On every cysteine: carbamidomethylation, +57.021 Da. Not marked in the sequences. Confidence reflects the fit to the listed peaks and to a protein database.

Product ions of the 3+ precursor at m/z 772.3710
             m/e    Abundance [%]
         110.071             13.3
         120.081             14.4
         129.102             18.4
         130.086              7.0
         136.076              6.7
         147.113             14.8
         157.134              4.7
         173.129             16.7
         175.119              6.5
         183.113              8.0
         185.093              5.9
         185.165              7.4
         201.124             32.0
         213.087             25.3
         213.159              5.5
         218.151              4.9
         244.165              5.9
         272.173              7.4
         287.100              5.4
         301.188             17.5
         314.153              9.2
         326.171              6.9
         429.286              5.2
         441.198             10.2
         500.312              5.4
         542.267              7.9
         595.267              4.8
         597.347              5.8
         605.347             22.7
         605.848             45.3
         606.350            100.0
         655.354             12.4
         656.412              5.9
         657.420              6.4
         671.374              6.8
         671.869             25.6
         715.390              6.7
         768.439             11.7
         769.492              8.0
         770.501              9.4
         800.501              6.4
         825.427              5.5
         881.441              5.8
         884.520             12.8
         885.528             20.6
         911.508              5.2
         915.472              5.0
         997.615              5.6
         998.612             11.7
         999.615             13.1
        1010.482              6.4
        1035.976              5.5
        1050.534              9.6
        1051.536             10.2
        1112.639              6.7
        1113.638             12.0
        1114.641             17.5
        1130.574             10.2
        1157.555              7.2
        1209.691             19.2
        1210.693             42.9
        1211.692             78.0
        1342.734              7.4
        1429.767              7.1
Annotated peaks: 147.11 (y1 +K), 595.27 (y5), 881.44 (y8 +SAK), 1010.48 (y9 +E), 1157.56 (y10 +F), 542.27 (b5), 655.35 (b6 +L), 768.44 (b7 +L), 915.47 (b8 +M[Oxidation]), 129.10 (y1-H2O), 130.09 (y1-NH3), 120.08 (imm(F))
Proposed peptides:
1) RGEAQLLM[Oxidation]NEFESAKGDFEK: 90%
Modifications: oxidation on M8; Molecular formula: C99H155N27O35S; Bond coverage: 9 of 19; Protein match: Peptidyl-prolyl cis-trans isomerase FKBP5 (FKBP5, Q13451); Observed mass: 2314.091 Da; Residues the ladder does not order: R1-Q5, N9-E10, S13-K15, G16-E19

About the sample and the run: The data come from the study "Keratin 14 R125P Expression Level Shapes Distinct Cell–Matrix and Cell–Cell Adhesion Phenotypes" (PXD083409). Species sampled: Homo sapiens. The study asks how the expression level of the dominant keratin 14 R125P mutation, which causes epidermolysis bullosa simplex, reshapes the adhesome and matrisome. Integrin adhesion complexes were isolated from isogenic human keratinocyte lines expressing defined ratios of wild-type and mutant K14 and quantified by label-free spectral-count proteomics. Conditions of this sample: material: integrin adhesion complexes from keratinocytes; time: 72 h culture; extract: DTBP-crosslinked integrin adhesion complex isolation, in-gel trypsin digestion. Digestion of the proteins employed trypsin. Instrument = Q Exactive HF.